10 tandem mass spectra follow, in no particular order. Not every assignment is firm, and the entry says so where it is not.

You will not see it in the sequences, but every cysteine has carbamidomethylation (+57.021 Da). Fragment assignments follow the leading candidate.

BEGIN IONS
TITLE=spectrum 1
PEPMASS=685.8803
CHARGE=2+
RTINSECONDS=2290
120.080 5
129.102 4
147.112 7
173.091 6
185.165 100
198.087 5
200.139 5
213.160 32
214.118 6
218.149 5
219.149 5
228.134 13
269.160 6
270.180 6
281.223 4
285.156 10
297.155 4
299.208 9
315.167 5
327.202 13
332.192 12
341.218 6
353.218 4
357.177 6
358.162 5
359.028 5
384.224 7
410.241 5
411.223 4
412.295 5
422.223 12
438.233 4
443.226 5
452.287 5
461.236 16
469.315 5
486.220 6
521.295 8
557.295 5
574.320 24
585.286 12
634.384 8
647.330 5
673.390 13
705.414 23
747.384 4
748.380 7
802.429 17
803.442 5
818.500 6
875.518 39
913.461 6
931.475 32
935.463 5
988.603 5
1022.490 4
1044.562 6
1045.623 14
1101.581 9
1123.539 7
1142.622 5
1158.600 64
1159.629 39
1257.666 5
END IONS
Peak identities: y1 +K (147.112), y2 +A (218.149), y3 +N (332.192), y4 +E (461.236), y5 +I (574.320), y6 +V (673.390), y7 +E (802.429), y8 +E (931.475), y9 +I (1044.562), y10 +G (1101.581), y11 +G (1158.600), y12 +V (1257.666), b2 +LV (213.160), b3 +G (270.180), b4 +G (327.202), y1-H2O (129.102), y2-H2O (200.139), y3-NH3 (315.167), y4-H2O (443.226), y5-NH3 (557.295), y8-H2O (913.461), a2 (185.165), a4 (299.208), internal-VGG (214.118), internal-GGI (228.134), internal-IEN (357.177), internal-EEV (358.162)
Matches:
  LVGGIEEVIENAK, 0.99
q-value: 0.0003 | Stretches of unproven order: none

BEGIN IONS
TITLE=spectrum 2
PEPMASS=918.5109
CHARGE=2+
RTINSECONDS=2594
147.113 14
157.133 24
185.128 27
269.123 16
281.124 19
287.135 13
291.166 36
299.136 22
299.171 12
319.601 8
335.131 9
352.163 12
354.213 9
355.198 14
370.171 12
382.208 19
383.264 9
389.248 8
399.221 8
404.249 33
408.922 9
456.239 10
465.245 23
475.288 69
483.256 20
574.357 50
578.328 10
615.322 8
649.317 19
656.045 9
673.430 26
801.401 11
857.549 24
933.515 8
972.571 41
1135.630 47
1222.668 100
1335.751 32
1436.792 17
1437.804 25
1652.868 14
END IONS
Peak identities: y1 +K (147.113), y3 +GS (291.166), y4 +L (404.249), y5 +A (475.288), y6 +V (574.357), y7 +V (673.430), y9 +AL (857.549), y10 +D (972.571), y11 +Y (1135.630), y12 +S (1222.668), y13 +L (1335.751), y14 +T (1436.792), b2 +LA (185.128), b4 +GG (299.171), b5-H2O (382.208), b6-H2O (483.256), a2 (157.133), internal-AGGT (287.135), internal-ALVV (383.264), internal-DALV (399.221), y14 isotope (1437.804)
Matches:
  LAGGTTLSYDALVVALGSK, 0.99
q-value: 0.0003 | Stretches of unproven order: L1-A2, A11-L12, G17-S18

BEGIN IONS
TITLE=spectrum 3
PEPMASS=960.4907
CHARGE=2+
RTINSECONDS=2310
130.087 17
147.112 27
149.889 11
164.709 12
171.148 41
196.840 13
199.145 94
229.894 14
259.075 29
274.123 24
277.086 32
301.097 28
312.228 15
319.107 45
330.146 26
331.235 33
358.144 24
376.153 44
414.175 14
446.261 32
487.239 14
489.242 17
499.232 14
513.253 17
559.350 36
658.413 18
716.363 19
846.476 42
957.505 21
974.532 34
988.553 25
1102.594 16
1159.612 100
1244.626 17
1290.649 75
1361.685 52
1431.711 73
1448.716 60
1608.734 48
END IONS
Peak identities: y1 +K (147.112), y3 +AI (331.235), y4 +D (446.261), y5 +L (559.350), y6 +V (658.413), y8 +GM (846.476), y9 +Q (974.532), y10 +Q (1102.594), y11 +G (1159.612), y12 +M (1290.649), y13 +A (1361.685), y14 +S (1448.716), b2 +VV (199.145), b3 +I (312.228), y1-NH3 (130.087), y9-NH3 (957.505), y14-NH3 (1431.711), a2 (171.148), internal-IC (274.123), internal-CSA-H2O (301.097), internal-CSA (319.107)
Matches:
  VVICSAMGQQGMVLDAIK, 0.99
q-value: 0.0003 | Stretches of unproven order: G11-M12, A16-I17

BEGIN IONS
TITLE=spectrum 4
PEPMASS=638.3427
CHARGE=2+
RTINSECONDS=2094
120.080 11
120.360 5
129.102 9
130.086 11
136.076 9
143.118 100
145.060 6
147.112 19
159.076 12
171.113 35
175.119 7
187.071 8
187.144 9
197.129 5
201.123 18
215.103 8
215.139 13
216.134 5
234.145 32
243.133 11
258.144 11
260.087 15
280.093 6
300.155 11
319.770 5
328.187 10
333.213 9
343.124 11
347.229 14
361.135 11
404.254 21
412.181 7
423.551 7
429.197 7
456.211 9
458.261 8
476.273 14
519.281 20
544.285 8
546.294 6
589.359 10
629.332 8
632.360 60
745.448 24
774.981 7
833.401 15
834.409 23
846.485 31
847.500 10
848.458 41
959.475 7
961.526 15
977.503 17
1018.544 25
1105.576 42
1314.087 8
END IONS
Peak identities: y1 +K (147.112), y2 +S (234.145), y3 +V (333.213), y4 +A (404.254), y5 +D (519.281), y6 +L (632.360), y7 +I (745.448), y8 +T (846.485), y9 +D (961.526), y10 +G (1018.544), y11 +S (1105.576), b2 +GL (171.113), b3 +S (258.144), y1-H2O (129.102), y1-NH3 (130.086), y2-H2O (216.134), y11-H2O++ (544.285), b5-H2O (412.181), a2 (143.118), parent-H2O++ (629.332), internal-SG (145.060), internal-DA-CO (159.076), internal-DA (187.071), internal-TI-CO (187.144), internal-TI-H2O (197.129), internal-LS (201.123), internal-TI (215.139), internal-SGD (260.087), internal-LDA (300.155), internal-SGDT (361.135)
Matches:
  GLSGDTILDAVSK, 0.99
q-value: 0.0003 | Stretches of unproven order: G1-L2

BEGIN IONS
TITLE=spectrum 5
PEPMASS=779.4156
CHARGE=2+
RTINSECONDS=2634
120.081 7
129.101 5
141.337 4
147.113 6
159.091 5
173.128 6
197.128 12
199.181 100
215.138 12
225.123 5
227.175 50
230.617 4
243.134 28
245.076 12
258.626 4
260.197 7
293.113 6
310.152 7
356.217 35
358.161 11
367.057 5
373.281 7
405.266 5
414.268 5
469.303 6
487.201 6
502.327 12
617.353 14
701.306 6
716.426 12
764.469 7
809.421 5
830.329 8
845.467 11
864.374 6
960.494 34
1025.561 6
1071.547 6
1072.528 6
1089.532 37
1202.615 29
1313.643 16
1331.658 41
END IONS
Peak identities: y1 +K (147.113), y2 +L (260.197), y3 +L (373.281), y4 +E (502.327), y5 +D (617.353), y6 +V (716.426), y7 +E (845.467), y8 +D (960.494), y9 +E (1089.532), y10 +L (1202.615), y11 +E (1331.658), b2 +LI (227.175), b3 +E (356.217), b4 +L (469.303), y1-H2O (129.101), y11-H2O (1313.643), a2 (199.181), internal-IE-CO (215.138), internal-IE-H2O (225.123), internal-IE (243.134), internal-ED (245.076), internal-LED (358.161), internal-ELED (487.201)
Matches:
  LIELEDEVDELLK, 0.99
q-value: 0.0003 | Stretches of unproven order: none

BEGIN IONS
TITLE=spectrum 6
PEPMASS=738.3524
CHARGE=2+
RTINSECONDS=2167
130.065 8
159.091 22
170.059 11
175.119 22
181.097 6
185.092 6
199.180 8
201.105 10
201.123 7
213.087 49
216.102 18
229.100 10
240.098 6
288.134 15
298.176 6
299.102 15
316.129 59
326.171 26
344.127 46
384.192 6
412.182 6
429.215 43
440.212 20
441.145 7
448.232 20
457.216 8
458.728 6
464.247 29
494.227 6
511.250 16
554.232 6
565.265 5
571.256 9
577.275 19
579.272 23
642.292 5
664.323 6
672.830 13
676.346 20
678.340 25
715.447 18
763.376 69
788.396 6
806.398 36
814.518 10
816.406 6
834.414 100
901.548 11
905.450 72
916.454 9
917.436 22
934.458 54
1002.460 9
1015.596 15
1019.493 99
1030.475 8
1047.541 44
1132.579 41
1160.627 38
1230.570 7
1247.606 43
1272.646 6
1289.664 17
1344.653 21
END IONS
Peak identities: y1 +R (175.119), y4 +AAM (448.232), y5 +E (577.275), y6 +V (676.346), y7 +S (763.376), y8 +A (834.414), y9 +A (905.450), y10 +N (1019.493), y11 +L (1132.579), y12 +D (1247.606), y13 +P (1344.653), y13++ (672.830), b2 +MP (229.100), b3 +D (344.127), b4 +L (457.216), b5 +N (571.256), b6 +A (642.292), y8-H2O (816.406), y10-NH3 (1002.460), y12-NH3 (1230.570), y13-NH3++ (664.323), b5-NH3 (554.232), a2 (201.105), a3 (316.129), a4 (429.215), internal-PD-CO (185.092), internal-PD (213.087), internal-PDL (326.171), internal-PDLN (440.212), internal-PDLNA (511.250)
Matches:
  MPDLNAASVEAAMR, 0.99
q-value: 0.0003 | Stretches of unproven order: A11-M13

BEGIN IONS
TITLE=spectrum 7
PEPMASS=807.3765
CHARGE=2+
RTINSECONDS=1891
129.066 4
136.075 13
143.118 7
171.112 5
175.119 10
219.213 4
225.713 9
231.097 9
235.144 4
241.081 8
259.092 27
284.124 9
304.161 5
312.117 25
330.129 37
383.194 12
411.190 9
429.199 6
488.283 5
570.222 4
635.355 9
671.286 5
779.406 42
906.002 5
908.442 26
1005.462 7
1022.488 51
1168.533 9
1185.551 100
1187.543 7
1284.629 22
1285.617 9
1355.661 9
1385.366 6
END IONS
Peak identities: y1 +R (175.119), y2 +E (304.161), y4 +AI (488.283), y5 +F (635.355), y7 +GS (779.406), y8 +E (908.442), y9 +N (1022.488), y10 +Y (1185.551), y11 +V (1284.629), y12 +A (1355.661), b2 +EE (259.092), b3 +A (330.129), b4 +V (429.199), y9-NH3 (1005.462), y10-NH3 (1168.533), b2-H2O (241.081), b3-H2O (312.117), b4-H2O (411.190), a2 (231.097), internal-AV-CO (143.118), internal-AV (171.112), imm Y (136.075)
Matches:
  EEAVYNEGSFAIER, 0.50
  EEAVYNEGSFALER, 0.50
Leucine and isoleucine cannot be told apart here.

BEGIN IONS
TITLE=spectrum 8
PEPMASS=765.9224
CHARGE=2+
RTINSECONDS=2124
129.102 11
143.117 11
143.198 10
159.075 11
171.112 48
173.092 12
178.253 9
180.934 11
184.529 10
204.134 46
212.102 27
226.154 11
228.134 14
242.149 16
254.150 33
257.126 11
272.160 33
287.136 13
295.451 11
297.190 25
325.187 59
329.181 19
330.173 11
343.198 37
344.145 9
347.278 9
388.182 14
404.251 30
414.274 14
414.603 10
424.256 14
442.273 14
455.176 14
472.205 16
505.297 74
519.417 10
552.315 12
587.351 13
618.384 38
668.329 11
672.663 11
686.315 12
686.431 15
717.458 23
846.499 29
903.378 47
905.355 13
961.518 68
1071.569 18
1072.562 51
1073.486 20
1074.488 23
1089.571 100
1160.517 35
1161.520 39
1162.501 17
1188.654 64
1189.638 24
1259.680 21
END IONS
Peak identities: y2 +GK (204.134), y4 +SL (404.251), y5 +T (505.297), y6 +I (618.384), y7 +V (717.458), y8 +E (846.499), y9 +D (961.518), y10 +Q (1089.571), y11 +V (1188.654), y12 +A (1259.680), b2 +LG (171.112), b3 +T (272.160), b4 +A (343.198), b5 +V (442.273), y1-H2O (129.102), y10-H2O (1071.569), y10-NH3 (1072.562), b3-H2O (254.150), b4-H2O (325.187), b5-H2O (424.256), b6-H2O (552.315), b7-NH3 (668.329), a2 (143.117), a5 (414.274), internal-GT (159.075), internal-TA (173.092), internal-VQ (228.134), internal-GTAV (329.181), internal-DEV (344.145), internal-VQDE (472.205)
Matches:
  LGTAVQDEVITSLGK, 0.99
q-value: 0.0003 | Stretches of unproven order: L1-G2, S12-L13, G14-K15

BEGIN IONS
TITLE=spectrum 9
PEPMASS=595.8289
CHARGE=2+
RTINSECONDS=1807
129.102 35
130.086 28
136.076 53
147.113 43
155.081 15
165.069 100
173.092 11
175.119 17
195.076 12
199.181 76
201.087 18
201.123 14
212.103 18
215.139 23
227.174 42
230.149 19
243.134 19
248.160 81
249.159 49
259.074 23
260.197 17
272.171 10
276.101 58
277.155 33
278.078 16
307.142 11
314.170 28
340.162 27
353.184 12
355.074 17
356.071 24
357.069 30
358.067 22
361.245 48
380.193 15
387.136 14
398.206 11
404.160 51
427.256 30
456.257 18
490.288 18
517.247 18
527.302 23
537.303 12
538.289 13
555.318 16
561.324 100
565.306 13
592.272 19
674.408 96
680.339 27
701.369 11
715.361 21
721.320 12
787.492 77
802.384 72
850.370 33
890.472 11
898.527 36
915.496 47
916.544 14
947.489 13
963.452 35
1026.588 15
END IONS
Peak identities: y1 +K (147.113), y2 +T (248.160), y3 +I (361.245), y4 +E (490.288), y5 +A (561.324), y6 +I (674.408), y7 +L (787.492), b2 +M[Oxidation]Q (276.101), b3 +Q (404.160), b4 +L (517.247), b6 +IA (701.369), y1-H2O (129.102), y1-NH3 (130.086), y2-H2O (230.149), y8-NH3 (898.527), y9-NH3 (1026.588), b2-CH4SO (212.103), b2-NH3 (259.074), b3-CH4SO (340.162), b3-NH3 (387.136), internal-IAE (314.170), internal-LIAE (427.256)
Matches:
  M[Oxidation]QQLIAEITK, 0.99
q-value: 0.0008 | Stretches of unproven order: M1-Q2

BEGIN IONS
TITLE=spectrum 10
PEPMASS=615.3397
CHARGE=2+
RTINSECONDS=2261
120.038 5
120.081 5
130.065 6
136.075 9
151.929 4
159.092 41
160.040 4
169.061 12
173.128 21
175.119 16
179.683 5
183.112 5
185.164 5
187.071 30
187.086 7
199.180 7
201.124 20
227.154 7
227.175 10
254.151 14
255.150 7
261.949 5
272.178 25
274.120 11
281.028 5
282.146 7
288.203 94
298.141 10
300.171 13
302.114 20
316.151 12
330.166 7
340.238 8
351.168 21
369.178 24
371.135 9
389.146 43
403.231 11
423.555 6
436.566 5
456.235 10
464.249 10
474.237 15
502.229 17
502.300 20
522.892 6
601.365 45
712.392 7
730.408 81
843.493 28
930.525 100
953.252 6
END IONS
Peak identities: y1 +R (175.119), y2 +L (288.203), y3 +D (403.231), y4 +V (502.300), y5 +V (601.365), y6 +E (730.408), y7 +L (843.493), y8 +S (930.525), b2 +EG (187.071), y6-H2O (712.392), b2-H2O (169.061), b3-H2O (282.146), b4-H2O (369.178), internal-IS-CO (173.128), internal-IS-H2O (183.112), internal-IS (201.124), internal-SLE (330.166)
Matches:
  EGISLEVVDLR, 0.99
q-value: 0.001 | Stretches of unproven order: E1-G2

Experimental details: Protein digestion was performed with trypsin. Which instrument and fragmentation? Q Exactive HF and HCD.